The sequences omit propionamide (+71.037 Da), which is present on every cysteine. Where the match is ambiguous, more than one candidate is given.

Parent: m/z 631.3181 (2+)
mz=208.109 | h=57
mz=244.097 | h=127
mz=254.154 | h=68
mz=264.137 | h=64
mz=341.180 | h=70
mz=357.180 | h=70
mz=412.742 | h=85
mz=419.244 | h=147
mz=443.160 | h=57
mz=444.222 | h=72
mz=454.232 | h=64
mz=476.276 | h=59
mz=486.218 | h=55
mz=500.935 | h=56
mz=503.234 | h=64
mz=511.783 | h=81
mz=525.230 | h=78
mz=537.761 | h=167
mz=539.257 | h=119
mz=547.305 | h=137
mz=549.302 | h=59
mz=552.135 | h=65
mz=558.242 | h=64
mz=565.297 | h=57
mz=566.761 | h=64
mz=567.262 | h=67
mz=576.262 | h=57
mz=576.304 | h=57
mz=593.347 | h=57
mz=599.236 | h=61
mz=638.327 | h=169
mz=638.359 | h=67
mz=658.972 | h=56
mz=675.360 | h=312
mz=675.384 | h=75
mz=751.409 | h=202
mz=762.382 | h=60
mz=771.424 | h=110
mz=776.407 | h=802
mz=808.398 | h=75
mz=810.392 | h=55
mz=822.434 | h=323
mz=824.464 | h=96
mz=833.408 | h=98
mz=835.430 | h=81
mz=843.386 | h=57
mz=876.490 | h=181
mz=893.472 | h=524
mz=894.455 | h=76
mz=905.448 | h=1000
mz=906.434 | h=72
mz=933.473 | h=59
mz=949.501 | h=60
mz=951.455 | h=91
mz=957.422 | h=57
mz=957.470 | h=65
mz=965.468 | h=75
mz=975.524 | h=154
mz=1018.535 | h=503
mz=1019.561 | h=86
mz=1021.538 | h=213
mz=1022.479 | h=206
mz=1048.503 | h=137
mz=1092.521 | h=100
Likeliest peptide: DQIETQQLMR (confidence 0.99)
Chemical formula: C51H88N16O19S; Precursor mass error: +6.7 ppm; Explained intensity: 39%; Residues the ladder does not order: D1-Q2, L8-R10
What each peak is:
* 244.097 = b2
* 357.180 = b3
* 419.244 = y3
* 444.222 = y7-H2O++
* 486.218 = b4
* 547.305 = y4
* 565.297 = y9-NH3++
* 675.360 = y5
* 776.407 = y6
* 843.386 = b7
* 905.448 = y7
* 1018.535 = y8

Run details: Sampled organism(s): Homo sapiens. The sample: material: cerebral cortex; clinical group: Alzheimer disease; extract: sarkosyl-insoluble fraction. The protease here was trypsin. The mass spectrometer used for acquisition was timsTOF Pro.